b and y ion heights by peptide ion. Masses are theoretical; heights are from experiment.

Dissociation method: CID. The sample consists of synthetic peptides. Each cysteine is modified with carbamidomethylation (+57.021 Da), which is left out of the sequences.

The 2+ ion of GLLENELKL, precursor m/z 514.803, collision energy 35
[171.113, 0.09] b2
[260.197, 0.43] y2
[284.197, 0.17] b3
[373.208, 0.13] y6(2+)
[373.281, 0.13] y3
[413.239, 0.21] b4
[429.750, 0.76] y7(2+)
[449.256, 1.00] b8(2+)
[486.292, 0.24] y8(2+)
[502.324, 0.05] y4
[527.282, 0.06] b5
[616.366, 0.23] y5
[656.325, 0.12] b6
[745.409, 0.37] y6
[769.409, 0.62] b7
[858.493, 0.42] y7
[897.504, 0.99] b8

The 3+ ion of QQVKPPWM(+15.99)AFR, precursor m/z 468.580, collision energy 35
[161.597, 0.01] y2(2+)
[175.119, 0.02] y1
[197.116, 0.01] y3(2+)
[242.648, 0.01] b4(2+)
[257.124, 0.02] b2
[270.634, 0.01] y4(2+)
[291.174, 0.01] b5(2+)
[322.187, 0.03] y2
[356.193, 0.01] b3
[363.673, 0.01] y5(2+)
[393.224, 0.11] y3
[412.200, 0.02] y6(2+)
[484.288, 0.01] b4
[506.258, 0.01] b8(2+)
[524.773, 1.00] y8(2+)
[540.260, 0.11] y4
[574.308, 0.42] y9(2+)
[581.341, 0.01] b5
[615.310, 0.02] b10(2+)
[638.337, 0.03] y10(2+)
[678.393, 0.01] b6
[726.339, 0.02] y5
[823.392, 0.02] y6
[864.473, 0.01] b7
[920.445, 0.03] y7
[1048.540, 0.01] y8
[1082.545, 0.01] b9

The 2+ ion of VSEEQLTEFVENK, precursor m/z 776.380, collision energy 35
[261.156, 0.10] y2
[316.150, 0.02] b3
[383.193, 0.01] y6(2+)
[390.198, 0.33] y3
[433.716, 0.01] y7(2+)
[445.193, 0.10] b4
[489.267, 0.33] y4
[490.258, 0.07] y8(2+)
[554.288, 0.04] y9(2+)
[573.251, 0.16] b5
[618.809, 0.04] y10(2+)
[636.335, 0.61] y5
[683.330, 0.14] y11(2+)
[686.336, 0.37] b6
[726.846, 0.09] y12(2+)
[765.378, 0.44] y6
[787.383, 0.06] b7
[866.425, 1.00] y7
[916.426, 0.28] b8
[979.509, 0.54] y8
[1063.494, 0.27] b9
[1107.568, 0.33] y9
[1162.563, 0.50] b10
[1236.611, 0.22] y10
[1291.605, 0.17] b11
[1365.653, 0.07] y11
[1405.648, 0.07] b12
[1452.685, 0.02] y12

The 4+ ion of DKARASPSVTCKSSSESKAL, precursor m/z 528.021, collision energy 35
[157.761, 0.01] b4(3+)
[158.087, 0.01] b3(2+)
[166.121, 0.01] y3(2+)
[181.440, 0.02] b5(3+)
[203.139, 0.19] y2
[210.450, 0.02] b6(3+)
[236.137, 0.02] b4(2+)
[244.129, 0.07] b2
[271.656, 0.06] b5(2+)
[271.812, 0.04] b8(3+)
[274.158, 0.01] y5(2+)
[304.835, 0.03] b9(3+)
[312.838, 0.03] y9(3+)
[315.166, 0.19] b3
[315.172, 0.19] b6(2+)
[317.674, 0.04] y6(2+)
[331.234, 0.05] y3
[338.517, 0.03] b10(3+)
[361.190, 0.02] y7(2+)
[363.698, 0.14] b7(2+)
[366.182, 0.01] y10(3+)
[391.861, 0.02] b11(3+)
[399.864, 0.15] y11(3+)
[404.706, 0.06] y8(2+)
[407.214, 0.32] b8(2+)
[418.266, 0.34] y4
[434.559, 0.12] b12(3+)
[456.749, 0.42] b9(2+)
[461.898, 0.13] y13(3+)
[463.570, 0.22] b13(3+)
[468.753, 0.13] y9(2+)
[471.267, 0.11] b4
[492.581, 0.25] b14(3+)
[494.249, 0.80] y14(3+)
[507.272, 0.46] b10(2+)
[521.591, 0.02] b15(3+)
[542.305, 0.07] b5
[547.309, 0.18] y5
[548.769, 0.59] y10(2+)
[564.605, 0.24] b16(3+)
[587.288, 0.71] b11(2+)
[593.616, 0.33] b17(3+)
[598.972, 1.00] y17(3+)
[599.293, 1.00] y11(2+)
[629.337, 0.31] b6
[634.341, 0.36] y6
[636.314, 0.53] b18(3+)
[648.827, 0.63] y12(2+)
[651.335, 0.42] b12(2+)
[659.993, 0.25] b19(3+)
[692.343, 0.49] y13(2+)
[694.851, 0.08] b13(2+)
[721.373, 0.36] y7
[726.389, 0.07] b7
[738.367, 0.08] b14(2+)
[740.869, 0.58] y14(2+)
[781.883, 0.09] b15(2+)
[784.385, 0.03] y15(2+)
[808.405, 0.49] y8
[813.421, 0.11] b8
[846.404, 0.29] b16(2+)
[889.921, 0.49] b17(2+)
[912.490, 0.15] b9
[936.500, 0.05] y9
[953.968, 0.01] b18(2+)
[997.520, 0.02] y19(2+)
[1013.537, 0.04] b10
[1096.530, 0.01] y10
[1173.568, 0.01] b11
[1197.578, 0.01] y11

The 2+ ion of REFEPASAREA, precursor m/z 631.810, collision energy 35
[219.098, 0.02] y2
[286.151, 0.06] b2
[330.161, 0.02] b5(2+)
[351.182, 0.01] y7(2+)
[375.199, 0.02] y3
[409.196, 0.02] b7(2+)
[433.219, 0.05] b3
[444.714, 0.01] b8(2+)
[446.236, 0.02] y4
[489.238, 0.01] y9(2+)
[522.765, 0.46] b9(2+)
[533.268, 0.05] y5
[553.759, 0.04] y10(2+)
[562.262, 0.92] b4
[587.286, 0.52] b10(2+)
[604.305, 0.02] y6
[659.315, 0.02] b5
[701.358, 1.00] y7
[730.352, 0.18] b6
[817.384, 0.15] b7
[830.400, 0.10] y8
[888.421, 0.16] b8
[977.469, 0.21] y9
[1044.522, 0.01] b9
[1106.511, 0.17] y10

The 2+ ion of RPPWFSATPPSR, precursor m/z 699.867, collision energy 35
[254.161, 0.02] b2
[262.151, 0.01] y2
[351.214, 0.01] b3
[358.190, 0.04] y7(2+)
[359.204, 0.04] y3
[386.200, 0.02] b6(2+)
[456.257, 0.28] y4
[472.243, 0.10] b8(2+)
[520.769, 0.07] b9(2+)
[537.293, 0.08] b4
[557.304, 0.10] y5
[569.296, 0.25] b10(2+)
[612.812, 0.11] b11(2+)
[621.817, 1.00] y11(2+)
[628.341, 0.13] y6
[684.362, 0.16] b5
[715.373, 0.11] y7
[771.394, 0.04] b6
[842.431, 0.12] b7
[862.442, 0.07] y8
[943.478, 0.78] b8
[1040.531, 0.02] b9
[1048.521, 0.10] y9
[1137.584, 0.09] b10
[1145.574, 0.22] y10
[1224.616, 0.57] b11
[1242.627, 0.79] y11

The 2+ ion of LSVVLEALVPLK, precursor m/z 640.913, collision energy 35
[201.123, 0.02] b2
[260.197, 0.03] y2
[300.192, 0.05] b3
[320.723, 0.01] y6(2+)
[357.250, 0.95] y3
[385.245, 0.01] y7(2+)
[399.260, 0.15] b4
[441.787, 0.02] y8(2+)
[456.318, 1.00] y4
[491.321, 0.04] y9(2+)
[512.344, 0.18] b5
[540.855, 0.08] y10(2+)
[569.402, 0.61] y5
[584.371, 0.08] y11(2+)
[641.387, 0.01] b6
[712.424, 0.21] b7
[769.482, 0.49] y7
[825.508, 0.54] b8
[882.566, 0.64] y8
[924.576, 0.67] b9
[981.634, 0.48] y9
[1021.629, 0.02] b10
[1080.703, 0.10] y10
[1134.713, 0.12] b11
[1167.735, 0.03] y11

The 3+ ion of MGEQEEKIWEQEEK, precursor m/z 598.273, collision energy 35
[189.069, 0.01] b2
[203.103, 0.01] y3(2+)
[267.132, 0.01] y4(2+)
[276.155, 0.03] y2
[318.112, 0.03] b3
[331.653, 0.01] y5(2+)
[405.198, 0.01] y3
[416.679, 0.02] b7(2+)
[424.693, 0.05] y6(2+)
[446.170, 0.02] b4
[473.221, 0.02] b8(2+)
[481.235, 0.03] y7(2+)
[533.257, 0.05] y4
[545.282, 0.04] y8(2+)
[566.261, 0.05] b9(2+)
[575.213, 0.02] b5
[609.804, 0.04] y9(2+)
[630.782, 0.02] b10(2+)
[662.299, 0.10] y5
[674.325, 0.05] y10(2+)
[694.811, 0.01] b11(2+)
[704.256, 0.02] b6
[738.354, 0.15] y11(2+)
[759.332, 0.02] b12(2+)
[802.876, 0.16] y12(2+)
[823.854, 0.04] b13(2+)
[831.386, 1.00] y13(2+)
[832.351, 0.28] b7
[848.378, 0.13] y6
[945.435, 0.04] b8
[961.463, 0.02] y7
[1089.557, 0.01] y8
[1131.514, 0.01] b9
[1218.600, 0.01] y9
[1260.557, 0.01] b10
[1347.643, 0.01] y10
[1388.615, 0.01] b11
[1517.658, 0.01] b12

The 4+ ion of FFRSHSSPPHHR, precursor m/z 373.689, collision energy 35
[156.593, 0.30] y2(2+)
[175.119, 0.74] y1
[215.119, 0.05] y5(3+)
[225.122, 0.09] y3(2+)
[226.126, 0.06] b3(2+)
[244.130, 0.03] y6(3+)
[254.794, 0.01] b6(3+)
[269.642, 0.02] b4(2+)
[273.140, 0.02] y7(3+)
[273.648, 0.04] y4(2+)
[295.144, 0.68] b2
[312.178, 1.00] y2
[316.156, 0.08] b8(3+)
[318.827, 0.08] y8(3+)
[322.175, 0.83] y5(2+)
[338.172, 0.81] b5(2+)
[347.837, 0.08] y9(3+)
[348.507, 0.08] b9(3+)
[365.691, 0.54] y6(2+)
[381.688, 0.15] b6(2+)
[394.193, 0.40] b10(3+)
[409.207, 0.52] y7(2+)
[425.204, 0.18] b7(2+)
[439.879, 0.37] b11(3+)
[448.894, 0.65] y11(3+)
[449.237, 0.65] y3
[451.245, 0.12] b3
[473.730, 0.16] b8(2+)
[477.736, 0.03] y8(2+)
[521.252, 0.01] y9(2+)
[522.257, 0.21] b9(2+)
[538.277, 0.05] b4
[546.290, 0.14] y4
[590.786, 0.41] b10(2+)
[599.303, 0.01] y10(2+)
[643.342, 0.08] y5
[659.315, 0.01] b11(2+)
[675.336, 0.05] b5
[730.374, 0.01] y6
[762.368, 0.01] b6
[849.400, 0.03] b7
[946.453, 0.01] b8

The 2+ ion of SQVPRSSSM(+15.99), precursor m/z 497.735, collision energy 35
[166.053, 0.08] y1
[216.098, 0.58] b2
[253.085, 0.05] y2
[315.166, 0.40] b3
[340.117, 0.03] y3
[371.696, 0.03] b7(2+)
[390.189, 0.08] y7(2+)
[412.219, 0.02] b4
[415.212, 0.07] b8(2+)
[427.149, 0.03] y4
[568.320, 0.03] b5
[583.250, 0.04] y5
[655.352, 0.04] b6
[680.303, 1.00] y6
[742.384, 0.01] b7
[779.372, 0.37] y7
[829.416, 0.07] b8
[907.430, 0.01] y8

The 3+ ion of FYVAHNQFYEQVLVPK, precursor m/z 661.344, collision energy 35
[244.166, 0.29] y2
[278.197, 0.01] y5(2+)
[309.655, 0.01] b5(2+)
[311.139, 0.06] b2
[342.226, 0.01] y6(2+)
[343.234, 0.27] y3
[406.747, 0.01] y7(2+)
[410.207, 0.01] b3
[430.706, 0.02] b7(2+)
[456.318, 0.10] y4
[481.245, 0.02] b4
[488.279, 0.09] y8(2+)
[504.240, 0.13] b8(2+)
[555.386, 0.08] y5
[561.813, 0.04] y9(2+)
[585.772, 0.15] b9(2+)
[618.303, 0.03] b5
[625.843, 0.02] y10(2+)
[650.293, 0.15] b10(2+)
[682.864, 0.01] y11(2+)
[683.445, 0.12] y6
[714.323, 0.15] b11(2+)
[732.346, 0.02] b6
[751.394, 0.04] y12(2+)
[763.857, 0.41] b12(2+)
[786.912, 0.11] y13(2+)
[812.488, 0.27] y7
[820.399, 0.90] b13(2+)
[836.446, 0.51] y14(2+)
[860.405, 0.04] b7
[869.933, 1.00] b14(2+)
[917.978, 0.04] y15(2+)
[918.459, 0.04] b15(2+)
[975.551, 0.13] y8
[1007.473, 0.06] b8
[1122.619, 0.02] y9
[1170.537, 0.02] b9
[1299.579, 0.01] b10
[1364.721, 0.01] y11
[1427.638, 0.01] b11
[1526.706, 0.01] b12

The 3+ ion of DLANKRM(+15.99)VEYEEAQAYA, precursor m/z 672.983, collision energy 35
[229.118, 0.03] b2
[253.118, 0.09] y2
[300.155, 0.03] b3
[324.155, 0.03] y3
[414.198, 0.09] b4
[423.219, 0.01] b7(2+)
[452.214, 0.03] y4
[523.251, 0.04] y5
[537.274, 0.01] b9(2+)
[542.293, 0.41] b5
[652.294, 0.29] y6
[683.327, 0.02] b11(2+)
[698.394, 0.02] b6
[738.327, 0.02] y12(2+)
[747.848, 0.02] b12(2+)
[781.336, 0.02] y7
[783.367, 0.06] b13(2+)
[802.375, 0.06] y13(2+)
[845.430, 0.03] b7
[847.396, 0.13] b14(2+)
[859.396, 0.08] y14(2+)
[882.915, 1.00] b15(2+)
[944.400, 0.02] y8
[944.498, 0.02] b8
[951.457, 0.01] y16(2+)
[964.446, 0.06] b16(2+)
[1073.442, 0.02] y9
[1073.541, 0.02] b9
[1172.511, 0.01] y10
[1603.742, 0.01] y13

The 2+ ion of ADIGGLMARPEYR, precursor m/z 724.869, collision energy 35
[338.182, 0.13] y2
[357.177, 0.01] b4
[396.212, 0.01] y6(2+)
[414.198, 0.01] b5
[443.234, 0.01] b9(2+)
[461.732, 0.01] y7(2+)
[467.225, 0.01] y3
[518.274, 0.01] y8(2+)
[527.282, 0.01] b6
[546.785, 0.01] y9(2+)
[564.278, 0.03] y4
[575.295, 0.01] y10(2+)
[631.837, 1.00] y11(2+)
[637.814, 0.01] b12(2+)
[658.323, 0.01] b7
[689.351, 0.01] y12(2+)
[729.360, 0.01] b8
[791.416, 0.01] y6
[885.461, 0.03] b9
[922.456, 0.01] y7
[982.514, 0.01] b10
[1035.540, 0.01] y8
[1092.562, 0.01] y9
[1111.556, 0.15] b11
[1149.583, 0.01] y10
[1274.620, 0.02] b12
[1377.694, 0.01] y12

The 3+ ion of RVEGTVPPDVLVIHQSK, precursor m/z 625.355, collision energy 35
[193.113, 0.01] b3(2+)
[234.145, 0.02] y2
[250.135, 0.01] y4(2+)
[256.177, 0.01] b2
[272.148, 0.01] b5(2+)
[306.677, 0.02] y5(2+)
[356.211, 0.04] y6(2+)
[362.203, 0.04] y3
[370.208, 0.01] b7(2+)
[385.219, 0.02] b3
[412.753, 0.08] y7(2+)
[418.735, 0.01] b8(2+)
[442.241, 0.01] b4
[462.287, 0.14] y8(2+)
[476.248, 0.04] b9(2+)
[499.262, 0.18] y4
[519.801, 0.01] y9(2+)
[525.783, 0.18] b10(2+)
[543.289, 0.07] b5
[568.327, 0.03] y10(2+)
[582.325, 0.16] b11(2+)
[612.346, 0.28] y5
[616.854, 1.00] y11(2+)
[631.859, 0.05] b12(2+)
[642.357, 0.78] b6
[666.388, 0.01] y12(2+)
[688.401, 0.04] b13(2+)
[711.415, 0.29] y6
[739.410, 0.01] b7
[745.422, 0.01] y14(2+)
[756.930, 0.09] b14(2+)
[809.944, 0.01] y15(2+)
[820.960, 0.08] b15(2+)
[824.499, 0.15] y7
[836.462, 0.01] b8
[859.478, 0.01] y16(2+)
[864.476, 0.08] b16(2+)
[923.567, 0.03] y8
[951.489, 0.17] b9
[1038.594, 0.03] y9
[1050.558, 0.12] b10
[1135.647, 0.10] y10
[1163.642, 0.04] b11
[1232.700, 0.02] y11
[1262.710, 0.01] b12
[1375.794, 0.01] b13